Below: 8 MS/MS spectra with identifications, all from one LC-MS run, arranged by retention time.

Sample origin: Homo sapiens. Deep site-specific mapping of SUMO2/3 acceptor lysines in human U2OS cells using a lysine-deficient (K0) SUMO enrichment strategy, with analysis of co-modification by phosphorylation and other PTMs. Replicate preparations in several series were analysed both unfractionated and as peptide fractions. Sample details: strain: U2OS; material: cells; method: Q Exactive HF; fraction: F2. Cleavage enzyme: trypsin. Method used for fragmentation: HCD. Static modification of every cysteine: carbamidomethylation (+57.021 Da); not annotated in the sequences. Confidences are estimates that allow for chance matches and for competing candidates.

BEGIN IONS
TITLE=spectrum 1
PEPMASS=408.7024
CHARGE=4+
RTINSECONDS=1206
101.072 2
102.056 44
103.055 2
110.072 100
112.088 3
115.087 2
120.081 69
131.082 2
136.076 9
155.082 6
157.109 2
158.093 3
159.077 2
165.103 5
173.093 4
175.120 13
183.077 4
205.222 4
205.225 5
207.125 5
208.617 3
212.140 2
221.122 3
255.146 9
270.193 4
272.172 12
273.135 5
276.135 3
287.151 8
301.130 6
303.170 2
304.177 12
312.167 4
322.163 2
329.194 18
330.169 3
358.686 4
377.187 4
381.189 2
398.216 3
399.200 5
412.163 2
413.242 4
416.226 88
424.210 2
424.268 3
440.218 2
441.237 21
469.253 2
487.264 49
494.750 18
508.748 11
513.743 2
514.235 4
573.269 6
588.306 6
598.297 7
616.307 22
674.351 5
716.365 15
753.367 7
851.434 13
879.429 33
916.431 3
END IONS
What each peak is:
m/z 175.120: y1+
m/z 272.172: y2+
m/z 329.194: y3+
m/z 165.103: y3++
m/z 416.226: y4+
m/z 208.617: y4++
m/z 487.264: y5+
m/z 616.307: y6+
m/z 753.367: y7+
m/z 377.187: y7++
m/z 916.431: y8+
m/z 304.177: b2+
m/z 441.237: b3+
m/z 221.122: b3++
m/z 588.306: b4+
m/z 716.365: b5+
m/z 358.686: b5++
m/z 879.429: b6+
m/z 440.218: b6++
m/z 508.748: b7++
m/z 573.269: b8++
m/z 157.109: y1-H2O+
m/z 158.093: y1-NH3+
m/z 255.146: y2-NH3+
m/z 312.167: y3-NH3+
m/z 398.216: y4-H2O+
m/z 399.200: y4-NH3+
m/z 469.253: y5-H2O+
m/z 598.297: y6-H2O+
m/z 513.743: y9-H2O++
m/z 514.235: y9-NH3++
m/z 287.151: b2-NH3+
m/z 424.210: b3-NH3+
m/z 413.242: a3+
m/z 851.434: a6+
m/z 131.082: internal AS-CO
m/z 155.082: internal GP
m/z 159.077: internal AS
m/z 273.135: internal YH-CO
m/z 276.135: internal FQ
m/z 301.130: internal YH
m/z 101.072: immonium Q
m/z 102.056: immonium E
m/z 110.072: immonium H
m/z 112.088: immonium R-NH3
m/z 120.081: immonium F
m/z 136.076: immonium Y
Proposed sequence: FRHFQYHEASGPR, 0.99

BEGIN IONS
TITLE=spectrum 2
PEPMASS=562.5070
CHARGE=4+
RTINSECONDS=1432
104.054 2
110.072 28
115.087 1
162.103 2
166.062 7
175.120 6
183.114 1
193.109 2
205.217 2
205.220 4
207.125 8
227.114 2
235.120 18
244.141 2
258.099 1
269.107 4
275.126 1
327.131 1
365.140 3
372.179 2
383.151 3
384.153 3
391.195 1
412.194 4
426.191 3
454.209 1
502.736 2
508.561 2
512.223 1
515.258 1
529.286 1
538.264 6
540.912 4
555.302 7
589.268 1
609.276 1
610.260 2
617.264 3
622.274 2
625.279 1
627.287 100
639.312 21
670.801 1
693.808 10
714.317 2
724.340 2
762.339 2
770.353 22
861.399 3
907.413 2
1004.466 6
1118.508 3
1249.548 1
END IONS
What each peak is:
m/z 175.120: y1+
m/z 391.195: y3+
m/z 538.264: y4+
m/z 639.312: y5+
m/z 770.353: y6+
m/z 907.413: y7+
m/z 454.209: y7++
m/z 1004.466: y8+
m/z 502.736: y8++
m/z 1118.508: y9+
m/z 1249.548: y10+
m/z 625.279: y10++
m/z 693.808: y11++
m/z 762.339: y12++
m/z 508.561: y12+++
m/z 540.912: y13+++
m/z 617.264: y16+++
m/z 244.141: b2+
m/z 627.287: b7+
m/z 724.340: b8+
m/z 861.399: b9+
m/z 622.274: b12++
m/z 670.801: b13++
m/z 227.114: b2-NH3+
m/z 609.276: b7-H2O+
m/z 610.260: b7-NH3+
m/z 207.125: internal PH-CO
m/z 235.120: internal PH
m/z 269.107: internal HM
m/z 275.126: internal HH
m/z 327.131: internal PGGD
m/z 372.179: internal PHH
m/z 383.151: internal HMN
m/z 714.317: internal PHHMNP
m/z 104.054: immonium M
m/z 110.072: immonium H
Proposed sequence: SRGPGGDPHHMNPHMTFSER, 0.99

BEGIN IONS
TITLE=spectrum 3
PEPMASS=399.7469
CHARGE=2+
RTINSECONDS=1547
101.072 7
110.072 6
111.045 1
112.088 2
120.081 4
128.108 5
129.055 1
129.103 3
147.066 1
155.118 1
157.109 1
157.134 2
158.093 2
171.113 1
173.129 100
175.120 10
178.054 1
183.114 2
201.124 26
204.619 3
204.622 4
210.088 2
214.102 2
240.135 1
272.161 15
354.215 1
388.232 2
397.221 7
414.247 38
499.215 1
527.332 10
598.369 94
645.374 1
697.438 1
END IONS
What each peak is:
m/z 175.120: y1+
m/z 414.247: y4+
m/z 527.332: y5+
m/z 598.369: y6+
m/z 697.438: y7+
m/z 201.124: b2+
m/z 272.161: b3+
m/z 157.109: y1-H2O+
m/z 158.093: y1-NH3+
m/z 397.221: y4-NH3+
m/z 183.114: b2-H2O+
m/z 173.129: a2+
m/z 171.113: internal VA
m/z 240.135: internal PAA
m/z 112.088: immonium R-NH3
Proposed sequence: TVALPAAR, 0.99

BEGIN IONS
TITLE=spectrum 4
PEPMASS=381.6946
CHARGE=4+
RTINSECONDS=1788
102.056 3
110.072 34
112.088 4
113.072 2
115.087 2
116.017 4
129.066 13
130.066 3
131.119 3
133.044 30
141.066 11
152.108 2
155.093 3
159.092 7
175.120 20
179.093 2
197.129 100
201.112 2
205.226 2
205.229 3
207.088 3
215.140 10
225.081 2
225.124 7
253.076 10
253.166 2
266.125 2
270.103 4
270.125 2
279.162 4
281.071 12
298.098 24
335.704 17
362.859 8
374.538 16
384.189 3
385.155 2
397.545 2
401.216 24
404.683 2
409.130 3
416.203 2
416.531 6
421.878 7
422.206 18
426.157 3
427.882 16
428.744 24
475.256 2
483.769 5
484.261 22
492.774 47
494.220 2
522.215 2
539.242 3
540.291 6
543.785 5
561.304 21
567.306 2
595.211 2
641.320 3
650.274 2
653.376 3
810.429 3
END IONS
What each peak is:
m/z 175.120: y1+
m/z 401.216: y3+
m/z 201.112: y3++
m/z 279.162: y4++
m/z 335.704: y5++
m/z 428.744: y6++
m/z 492.774: y7++
m/z 561.304: y8++
m/z 374.538: y8+++
m/z 641.320: y9++
m/z 427.882: y9+++
m/z 384.189: y3-NH3+
m/z 540.291: y4-NH3+
m/z 653.376: y5-NH3+
m/z 483.769: y7-H2O++
m/z 484.261: y7-NH3++
m/z 225.124: b2-H2O+
m/z 385.155: b3-H2O+
m/z 522.215: b4-H2O+
m/z 650.274: b5-H2O+
m/z 102.056: a1+
m/z 215.140: a2+
m/z 266.125: internal HQ
m/z 270.103: internal CH-CO
m/z 298.098: internal CH
m/z 426.157: internal CHQ
m/z 539.242: internal LCHQ
m/z 110.072: immonium H
m/z 112.088: immonium R-NH3
m/z 133.044: immonium C(cam)
m/z 159.092: immonium W
Proposed sequence: ELCHQWLRPER, 0.99

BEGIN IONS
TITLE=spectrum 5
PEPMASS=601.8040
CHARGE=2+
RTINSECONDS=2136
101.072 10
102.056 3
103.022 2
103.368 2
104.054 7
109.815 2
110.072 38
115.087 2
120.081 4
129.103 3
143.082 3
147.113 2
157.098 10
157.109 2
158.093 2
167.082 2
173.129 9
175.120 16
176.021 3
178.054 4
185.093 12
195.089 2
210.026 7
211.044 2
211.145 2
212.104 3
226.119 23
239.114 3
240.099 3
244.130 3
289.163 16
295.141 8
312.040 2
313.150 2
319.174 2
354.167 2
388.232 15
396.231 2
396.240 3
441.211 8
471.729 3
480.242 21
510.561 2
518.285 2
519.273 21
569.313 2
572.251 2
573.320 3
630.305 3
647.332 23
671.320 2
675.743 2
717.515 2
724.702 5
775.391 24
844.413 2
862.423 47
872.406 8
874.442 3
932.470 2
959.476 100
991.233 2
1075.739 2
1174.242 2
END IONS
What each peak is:
m/z 175.120: y1+
m/z 289.163: y2+
m/z 388.232: y3+
m/z 519.273: y4+
m/z 647.332: y5+
m/z 775.391: y6+
m/z 862.423: y7+
m/z 959.476: y8+
m/z 480.242: y8++
m/z 244.130: b2+
m/z 157.109: y1-H2O+
m/z 158.093: y1-NH3+
m/z 630.305: y5-NH3+
m/z 844.413: y7-H2O+
m/z 471.729: y8-NH3++
m/z 226.119: b2-H2O+
m/z 157.098: internal PS-CO
m/z 167.082: internal PS-H2O
m/z 185.093: internal PS
m/z 211.145: internal LP
m/z 295.141: internal PSQ-H2O
m/z 313.150: internal PSQ
m/z 441.211: internal PSQQ
m/z 572.251: internal PSQQM
m/z 671.320: internal PSQQMV
m/z 101.072: immonium Q
m/z 104.054: immonium M
Proposed sequence: [+43.0058]-SLPSQQMVNR, 0.99

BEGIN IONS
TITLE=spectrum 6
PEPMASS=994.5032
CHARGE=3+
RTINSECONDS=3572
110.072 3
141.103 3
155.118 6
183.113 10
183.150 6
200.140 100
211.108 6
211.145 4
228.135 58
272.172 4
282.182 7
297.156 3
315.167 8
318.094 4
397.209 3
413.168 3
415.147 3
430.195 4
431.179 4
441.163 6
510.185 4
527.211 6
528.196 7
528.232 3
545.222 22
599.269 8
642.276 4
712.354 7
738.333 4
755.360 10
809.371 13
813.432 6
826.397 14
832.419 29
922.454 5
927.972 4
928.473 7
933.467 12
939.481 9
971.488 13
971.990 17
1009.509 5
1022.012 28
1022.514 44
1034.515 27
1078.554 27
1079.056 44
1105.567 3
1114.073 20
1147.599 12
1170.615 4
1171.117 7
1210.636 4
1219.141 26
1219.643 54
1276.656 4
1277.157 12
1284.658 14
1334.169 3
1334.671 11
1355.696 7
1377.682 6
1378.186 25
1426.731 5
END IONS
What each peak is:
m/z 272.172: y2+
m/z 832.419: y8+
m/z 933.467: y9+
m/z 1034.515: y10+
m/z 1147.599: y11+
m/z 1284.658: y12+
m/z 1355.696: y13+
m/z 1426.731: y14+
m/z 927.972: y18++
m/z 971.488: y19++
m/z 1022.012: y20++
m/z 1078.554: y21++
m/z 1114.073: y22++
m/z 1170.615: y23++
m/z 1219.141: y24++
m/z 1276.656: y25++
m/z 1334.169: y26++
m/z 1377.682: y27++
m/z 228.135: b2+
m/z 315.167: b3+
m/z 430.195: b4+
m/z 545.222: b5+
m/z 642.276: b6+
m/z 755.360: b7+
m/z 826.397: b8+
m/z 939.481: b9+
m/z 1105.567: y22-NH3++
m/z 1210.636: y24-NH3++
m/z 211.108: b2-NH3+
m/z 297.156: b3-H2O+
m/z 413.168: b4-NH3+
m/z 527.211: b5-H2O+
m/z 528.196: b5-NH3+
m/z 738.333: b7-NH3+
m/z 809.371: b8-NH3+
m/z 922.454: b9-NH3+
m/z 1022.514: b10-H2O+
m/z 200.140: a2+
m/z 183.150: internal PL-CO
m/z 211.145: internal PL
m/z 282.182: internal PLA
m/z 318.094: internal SDD
m/z 397.209: internal DPLA
m/z 415.147: internal SDDP
m/z 431.179: internal LSDD
m/z 110.072: immonium H
m/z 928.473: y18++ 13C
m/z 971.990: y19++ 13C
m/z 1079.056: y21++ 13C
m/z 1171.117: y23++ 13C
m/z 1219.643: y24++ 13C
m/z 1277.157: y25++ 13C
Proposed sequence: NLSDDPLALTSNSNLAAHITTPTSSSTPR, 0.99

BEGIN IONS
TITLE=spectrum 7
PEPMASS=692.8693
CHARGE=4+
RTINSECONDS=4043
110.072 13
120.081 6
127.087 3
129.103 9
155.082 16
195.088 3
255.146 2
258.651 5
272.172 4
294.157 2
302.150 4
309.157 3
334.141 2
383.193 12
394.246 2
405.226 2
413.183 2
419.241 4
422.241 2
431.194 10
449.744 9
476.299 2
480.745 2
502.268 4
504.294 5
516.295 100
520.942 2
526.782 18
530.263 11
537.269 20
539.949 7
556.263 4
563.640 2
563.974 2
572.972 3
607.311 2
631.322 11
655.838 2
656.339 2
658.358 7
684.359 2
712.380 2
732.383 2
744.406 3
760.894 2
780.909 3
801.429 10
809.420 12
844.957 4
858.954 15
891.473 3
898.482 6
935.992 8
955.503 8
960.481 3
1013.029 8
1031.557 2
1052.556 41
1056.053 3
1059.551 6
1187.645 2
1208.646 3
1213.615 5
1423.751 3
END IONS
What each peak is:
m/z 272.172: y2+
m/z 419.241: y3+
m/z 516.295: y4+
m/z 258.651: y4++
m/z 631.322: y5+
m/z 744.406: y6+
m/z 801.429: y7+
m/z 898.482: y8+
m/z 449.744: y8++
m/z 955.503: y9+
m/z 1052.556: y10+
m/z 526.782: y10++
m/z 1208.646: y12+
m/z 1056.053: y20++
m/z 155.082: b2+
m/z 302.150: b3+
m/z 431.194: b4+
m/z 530.263: b5+
m/z 658.358: b6+
m/z 1213.615: b11+
m/z 607.311: b11++
m/z 655.838: b12++
m/z 1423.751: b13+
m/z 712.380: b13++
m/z 780.909: b14++
m/z 520.942: b14+++
m/z 809.420: b15++
m/z 539.949: b15+++
m/z 858.954: b16++
m/z 572.972: b16+++
m/z 935.992: b18++
m/z 1013.029: b20++
m/z 255.146: y2-NH3+
m/z 413.183: b4-H2O+
m/z 127.087: a2+
m/z 502.268: a5+
m/z 195.088: internal HG
m/z 294.157: internal HGV
m/z 309.157: internal PGPG
m/z 334.141: internal GFE
m/z 383.193: internal PGLD
m/z 405.226: internal PLHG
m/z 422.241: internal PGPGL
m/z 504.294: internal PLHGV
m/z 537.269: internal PGPGLD
m/z 556.263: internal PSELE
m/z 110.072: immonium H
m/z 120.081: immonium F
m/z 656.339: b12++ 13C
Proposed sequence: PGFEVKPSELEPLHGVPGPGLDPFPR, 0.99

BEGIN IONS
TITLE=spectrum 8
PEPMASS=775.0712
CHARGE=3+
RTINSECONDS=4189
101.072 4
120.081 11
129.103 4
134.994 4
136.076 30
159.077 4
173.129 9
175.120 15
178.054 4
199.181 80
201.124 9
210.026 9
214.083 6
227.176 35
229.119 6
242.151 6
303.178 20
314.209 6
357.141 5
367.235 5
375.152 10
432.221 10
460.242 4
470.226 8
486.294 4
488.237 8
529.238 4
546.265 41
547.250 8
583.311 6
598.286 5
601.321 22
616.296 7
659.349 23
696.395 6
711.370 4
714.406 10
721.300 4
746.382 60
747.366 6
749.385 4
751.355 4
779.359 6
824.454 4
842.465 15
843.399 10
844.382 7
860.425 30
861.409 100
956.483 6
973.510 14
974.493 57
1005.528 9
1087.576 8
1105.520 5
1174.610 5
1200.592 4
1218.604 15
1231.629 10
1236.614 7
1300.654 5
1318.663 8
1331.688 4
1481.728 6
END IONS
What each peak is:
m/z 175.120: y1+
m/z 303.178: y2+
m/z 432.221: y3+
m/z 546.265: y4+
m/z 659.349: y5+
m/z 746.382: y6+
m/z 861.409: y7+
m/z 974.493: y8+
m/z 1087.576: y9+
m/z 1174.610: y10+
m/z 1231.629: y11+
m/z 1318.663: y12+
m/z 1481.728: y13+
m/z 227.176: b2+
m/z 314.209: b3+
m/z 486.294: b5+
m/z 601.321: b6+
m/z 714.406: b7+
m/z 842.465: b8+
m/z 1005.528: b9+
m/z 1236.614: b12+
m/z 529.238: y4-NH3+
m/z 843.399: y7-H2O+
m/z 844.382: y7-NH3+
m/z 956.483: y8-H2O+
m/z 1300.654: y12-H2O+
m/z 367.235: b4-H2O+
m/z 583.311: b6-H2O+
m/z 696.395: b7-H2O+
m/z 824.454: b8-H2O+
m/z 1218.604: b12-H2O+
m/z 1331.688: b13-H2O+
m/z 199.181: a2+
m/z 159.077: internal SA
m/z 173.129: internal IS-CO
m/z 201.124: internal IS
m/z 229.119: internal DI
m/z 242.151: internal IQ
m/z 375.152: internal SATD
m/z 101.072: immonium Q
m/z 136.076: immonium Y
Proposed sequence: LISATDIQYSGSLLN[+0.9840]SLNEQR, 0.99